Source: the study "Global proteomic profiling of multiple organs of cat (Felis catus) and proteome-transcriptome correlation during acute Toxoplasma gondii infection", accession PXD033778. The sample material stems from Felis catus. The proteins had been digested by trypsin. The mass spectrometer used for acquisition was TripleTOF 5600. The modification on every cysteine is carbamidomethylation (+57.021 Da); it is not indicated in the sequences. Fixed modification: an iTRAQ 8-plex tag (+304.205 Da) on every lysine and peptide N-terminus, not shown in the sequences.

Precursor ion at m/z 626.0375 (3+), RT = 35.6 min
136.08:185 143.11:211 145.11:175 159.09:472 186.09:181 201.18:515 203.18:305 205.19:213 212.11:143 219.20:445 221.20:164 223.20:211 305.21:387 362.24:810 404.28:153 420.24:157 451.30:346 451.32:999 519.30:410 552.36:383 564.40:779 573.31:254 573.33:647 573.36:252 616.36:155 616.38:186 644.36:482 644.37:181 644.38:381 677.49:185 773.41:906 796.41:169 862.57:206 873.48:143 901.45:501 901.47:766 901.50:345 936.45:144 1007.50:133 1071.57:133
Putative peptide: GPNAEQLGQLLK, probability 0.99
Mods: only the fixed ones
Calculated mass: 1875.1039 Da
Protein: Protein phosphatase 6 regulatory subunit 1 (PPP6R1, A0ABI8AR28)
Protein's organism: Felis catus
Neutral mass: 1875.091 Da
Fragment assignments: 186.09 is NA internal, 305.21 is intact tag, 362.24 is b1, 451.32 is y1, 552.36 is y7++, 564.40 is y2, 573.33 is b3, 644.37 is b4, 677.49 is y3, 773.41 is b5, 862.57 is y5, 873.48 is a6, 901.47 is b6, 1071.57 is b8